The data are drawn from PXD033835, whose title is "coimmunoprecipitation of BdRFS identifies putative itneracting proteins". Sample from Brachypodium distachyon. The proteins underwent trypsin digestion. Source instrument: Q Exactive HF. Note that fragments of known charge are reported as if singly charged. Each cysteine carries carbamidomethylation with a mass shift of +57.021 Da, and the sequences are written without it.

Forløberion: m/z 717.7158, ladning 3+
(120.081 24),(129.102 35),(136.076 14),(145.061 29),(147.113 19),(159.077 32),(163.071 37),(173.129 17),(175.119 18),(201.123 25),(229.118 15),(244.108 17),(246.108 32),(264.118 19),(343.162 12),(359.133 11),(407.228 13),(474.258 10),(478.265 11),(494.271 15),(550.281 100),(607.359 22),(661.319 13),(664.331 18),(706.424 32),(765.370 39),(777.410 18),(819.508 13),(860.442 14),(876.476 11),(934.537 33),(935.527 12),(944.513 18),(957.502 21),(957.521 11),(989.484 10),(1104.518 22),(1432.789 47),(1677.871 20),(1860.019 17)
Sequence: KDHLLVIDIDEERTPITGS - confident, 99%
Modified residues: none
Elemental formula: C93H155N25O33
Error: +1.7 ppm
Matched intensity: 36%
Backbone bonds with an ion: 11 of 18
Order taken from the database: K1-L4, E12-T14, P15-I16, G18-S19
Peak assignments: {"y(2)-H2O": 145.061, "y(2)": 163.071, "y(3)-H2O": 246.108, "y(3)": 264.118, "y(5)": 474.258, "b(4)": 494.271, "b(5)": 607.359, "b(6)": 706.424, "b(7)": 819.508, "y(8)": 860.442, "b(8)": 934.537, "b(16) 2+": 944.513, "y(9)": 989.484, "y(10)": 1104.518, "b(14)": 1677.871}